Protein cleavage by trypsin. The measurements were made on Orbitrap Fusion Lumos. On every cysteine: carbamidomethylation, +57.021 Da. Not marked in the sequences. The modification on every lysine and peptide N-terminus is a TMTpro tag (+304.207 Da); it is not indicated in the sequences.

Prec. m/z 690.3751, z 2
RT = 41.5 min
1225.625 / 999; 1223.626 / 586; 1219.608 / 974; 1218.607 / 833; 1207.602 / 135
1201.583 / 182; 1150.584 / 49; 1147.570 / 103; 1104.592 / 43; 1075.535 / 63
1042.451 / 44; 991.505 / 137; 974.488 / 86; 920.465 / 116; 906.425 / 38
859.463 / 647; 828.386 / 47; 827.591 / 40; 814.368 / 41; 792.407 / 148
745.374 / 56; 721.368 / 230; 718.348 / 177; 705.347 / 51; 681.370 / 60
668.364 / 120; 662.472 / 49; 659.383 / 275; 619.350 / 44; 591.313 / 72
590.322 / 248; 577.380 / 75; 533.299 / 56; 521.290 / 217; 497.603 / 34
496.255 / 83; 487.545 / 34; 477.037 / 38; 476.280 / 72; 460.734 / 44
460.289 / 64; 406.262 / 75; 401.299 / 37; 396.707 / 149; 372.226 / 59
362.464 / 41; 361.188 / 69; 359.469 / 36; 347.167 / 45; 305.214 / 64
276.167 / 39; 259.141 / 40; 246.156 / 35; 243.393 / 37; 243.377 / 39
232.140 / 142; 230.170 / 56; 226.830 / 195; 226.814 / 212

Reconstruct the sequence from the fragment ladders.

The precursor m/z of 690.3751 at charge 2+ translates to a neutral mass of 1378.736 Da.

y ladder (C-terminus first), start = water + proton (19.018):
y2 276.167: +257.149 = a gap (could be R + T, in either order)
y4 460.289: +184.122 = a gap (could be A + L/I, in either order)
y6 659.383: +199.094 = a gap (could be A + Q, in either order)
y8 859.463: +200.080 = a gap (could be A + E, in either order)
y9 974.488: +115.025 = D
End of the y ladder to MH+: 405.25 = T with the terminal +304.21

Beginning at a proton (1.007), read the b ions from the N-terminus:
b1 406.262: +405.255 = T with the terminal +304.21
b2 521.290: +115.028 = D
b4 721.368: +200.078 = a gap (could be A + E, in either order)
b5 792.407: +71.039 = A
b6 920.465: +128.058 = Q
b7 991.505: +71.040 = A
b8 1104.592: +113.087 = L/I
(MH+ - H2O) less the final b ion: 257.14 = a gap (could be R + T, in either order)

These steps get as far as TD{200.078}AQAL{257.149}, leaving the gaps open. Mass does not tell L from I, so L stands for either.

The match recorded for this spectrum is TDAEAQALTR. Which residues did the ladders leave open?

200.078 = AE (calculated 200.080)
257.149 = TR (calculated 257.149)
The peptide's calculated mass is 1378.738 Da.

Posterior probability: 99%
Peaks accounted for: {"y2": 276.167, "y4": 460.289, "y6": 659.383, "y8": 859.463, "y9": 974.488, "b1": 406.262, "b2": 521.290, "b4": 721.368, "b5": 792.407, "b6": 920.465, "b7": 991.505, "b8": 1104.592, "y2-NH3": 259.141, "y3-NH3": 372.226, "parent-H2O++": 681.370, "cleaved tag": 305.214}